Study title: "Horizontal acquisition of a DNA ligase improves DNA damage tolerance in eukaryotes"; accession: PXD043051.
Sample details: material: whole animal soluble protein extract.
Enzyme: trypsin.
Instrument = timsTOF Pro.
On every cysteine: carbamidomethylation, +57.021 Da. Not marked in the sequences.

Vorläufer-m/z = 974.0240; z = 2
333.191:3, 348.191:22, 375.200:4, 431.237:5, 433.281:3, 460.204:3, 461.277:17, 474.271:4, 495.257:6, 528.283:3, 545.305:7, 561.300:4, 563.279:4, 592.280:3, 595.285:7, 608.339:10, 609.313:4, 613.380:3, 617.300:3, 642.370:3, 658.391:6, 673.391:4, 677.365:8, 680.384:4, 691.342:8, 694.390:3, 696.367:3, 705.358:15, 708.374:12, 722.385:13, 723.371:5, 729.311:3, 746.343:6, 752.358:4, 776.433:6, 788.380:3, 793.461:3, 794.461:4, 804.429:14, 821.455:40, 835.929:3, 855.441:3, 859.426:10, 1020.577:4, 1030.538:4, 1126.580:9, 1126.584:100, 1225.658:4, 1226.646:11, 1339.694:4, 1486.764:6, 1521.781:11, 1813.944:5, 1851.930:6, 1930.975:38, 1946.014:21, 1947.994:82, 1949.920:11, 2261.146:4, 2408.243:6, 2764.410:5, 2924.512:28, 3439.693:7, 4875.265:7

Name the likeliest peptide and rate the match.
IYAIFNVPGLIEADQQR
Posterior probability: 99%

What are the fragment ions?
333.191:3 [?], 348.191:22 [b3], 375.200:4 [int IFN], 431.237:5 [y3], 433.281:3 [a4], 460.204:3 [?], 461.277:17 [b4], 474.271:4 [int IFNV], 495.257:6 [int YAIF], 528.283:3 [?], 545.305:7 [?], 561.300:4 [?], 563.279:4 [?], 592.280:3 [?], 595.285:7 [?], 608.339:10 [b5], 609.313:4 [?], 613.380:3 [?], 617.300:3 [y5], 642.370:3 [?], 658.391:6 [?], 673.391:4 [?], 677.365:8 [?], 680.384:4 [?], 691.342:8 [?], 694.390:3 [a6], 696.367:3 [?], 705.358:15 [b6-NH3], 708.374:12 [?], 722.385:13 [b6], 723.371:5 [?], 729.311:3 [y6-NH3], 746.343:6 [y6], 752.358:4 [?], 776.433:6 [?], 788.380:3 [?], 793.461:3 [a7], 794.461:4 [?], 804.429:14 [b7-NH3], 821.455:40 [b7], 835.929:3 [?], 855.441:3 [?], 859.426:10 [y7], 1020.577:4 [?], 1030.538:4 [?], 1126.580:9 [?], 1126.584:100 [y10], 1225.658:4 [y11], 1226.646:11 [?], 1339.694:4 [y12], 1486.764:6 [y13], 1521.781:11 [?], 1813.944:5 [?], 1851.930:6 [?], 1930.975:38 [?], 1946.014:21 [?], 1947.994:82 [?], 1949.920:11 [?], 2261.146:4 [?], 2408.243:6 [?], 2764.410:5 [?], 2924.512:28 [?], 3439.693:7 [?], 4875.265:7 [?]

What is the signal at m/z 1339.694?
At m/z 1339.694 the ion is y12, which denotes the last 12 residues (NVPGLIEADQQR), charge 1+.

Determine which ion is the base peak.
That peak, m/z 1126.584, is y10: the last 10 residues (PGLIEADQQR), charge 1+.